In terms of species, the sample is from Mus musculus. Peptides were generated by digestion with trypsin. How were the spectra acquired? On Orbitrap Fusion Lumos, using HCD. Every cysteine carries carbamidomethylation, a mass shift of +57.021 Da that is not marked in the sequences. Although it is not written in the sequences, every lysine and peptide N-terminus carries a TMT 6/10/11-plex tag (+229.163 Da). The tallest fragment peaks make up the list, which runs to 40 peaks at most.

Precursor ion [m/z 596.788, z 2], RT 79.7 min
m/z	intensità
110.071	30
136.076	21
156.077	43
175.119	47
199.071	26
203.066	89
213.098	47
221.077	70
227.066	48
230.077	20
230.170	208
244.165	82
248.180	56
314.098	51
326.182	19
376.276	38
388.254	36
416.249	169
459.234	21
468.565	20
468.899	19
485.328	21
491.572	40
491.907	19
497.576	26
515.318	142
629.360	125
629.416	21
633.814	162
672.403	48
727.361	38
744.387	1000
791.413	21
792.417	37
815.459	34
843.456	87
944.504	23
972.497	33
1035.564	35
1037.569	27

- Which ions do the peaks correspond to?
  {"744.387": "b4", "230.170": "intact tag", "416.249": "b1", "515.318": "b2", "629.360": "b3", "203.066": "y2-H2O", "843.456": "b5", "221.077": "y2", "727.361": "b4-NH3", "388.254": "a1", "815.459": "a5", "972.497": "b6", "944.504": "a6", "230.077": "int(ND)"}

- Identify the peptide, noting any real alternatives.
  WVNDVEDS
Assignment confidence: firm
Alternatives: none close